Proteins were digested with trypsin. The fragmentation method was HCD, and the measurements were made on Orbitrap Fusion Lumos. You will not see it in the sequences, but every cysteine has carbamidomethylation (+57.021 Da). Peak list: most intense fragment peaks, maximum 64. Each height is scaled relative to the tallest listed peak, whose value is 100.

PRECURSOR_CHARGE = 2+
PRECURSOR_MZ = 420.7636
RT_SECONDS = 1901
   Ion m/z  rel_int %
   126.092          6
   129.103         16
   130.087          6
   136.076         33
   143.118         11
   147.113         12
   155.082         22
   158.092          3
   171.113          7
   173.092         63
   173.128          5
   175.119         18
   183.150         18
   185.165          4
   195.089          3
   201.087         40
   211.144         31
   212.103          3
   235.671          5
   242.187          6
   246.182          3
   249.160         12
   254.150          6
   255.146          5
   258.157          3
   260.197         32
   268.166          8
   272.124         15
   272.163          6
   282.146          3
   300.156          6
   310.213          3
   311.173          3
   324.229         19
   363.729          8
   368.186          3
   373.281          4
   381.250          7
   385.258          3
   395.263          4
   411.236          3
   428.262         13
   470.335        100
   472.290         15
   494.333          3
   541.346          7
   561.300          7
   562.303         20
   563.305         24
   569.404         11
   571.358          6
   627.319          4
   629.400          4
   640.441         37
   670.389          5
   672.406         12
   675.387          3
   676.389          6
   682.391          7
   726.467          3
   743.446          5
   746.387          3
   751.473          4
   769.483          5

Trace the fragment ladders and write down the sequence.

Neutral mass 839.513 Da (precursor m/z 420.7636, 2+).

y ions: C-terminus first, starting mass water plus a proton (19.018):
y1 147.113: +128.095 = K
y2 260.197: +113.084 = L/I
y3 373.281: +113.084 = L/I
y4 470.335: +97.054 = P
y5 569.404: +99.069 = V
y6 640.441: +71.037 = A
y7 769.483: +129.042 = E
End of the y ladder to MH+: 71.04 = A

b series (read from the N-terminus; start 1.007, a proton):
b2 201.087: +200.080 = possibly A + E
b3 272.124: +71.037 = A

We match the spectrum to AEAVPIIK, calculated mass 839.512 Da. The mass differences alone cannot distinguish L from I.

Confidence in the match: 0.99
Peak assignments: y4 = 470.335, a2 = 173.092, b2 = 201.087, y6 = 640.441, y2 = 260.197, int. PI = 211.144, int. PII = 324.229, int. PI-CO = 183.150, y1-H2O = 129.103, b3 = 272.124, y1 = 147.113, y5 = 569.404, int. AVP = 268.166, int. AVPI = 381.250, int. EAV = 300.156, y1-NH3 = 130.087, y2-H2O = 242.187, y4++ = 235.671, y7 = 769.483, y7-H2O = 751.473, y3 = 373.281, int. EAV-H2O = 282.146, int. VPI = 310.213
Probably co-isolated: VATVSLPR (2+), giving b2 = 171.113, y1 = 175.119, b3 = 272.163, y3 = 385.258, y4 = 472.290, y5 = 571.358, y6 = 672.406, y7 = 743.446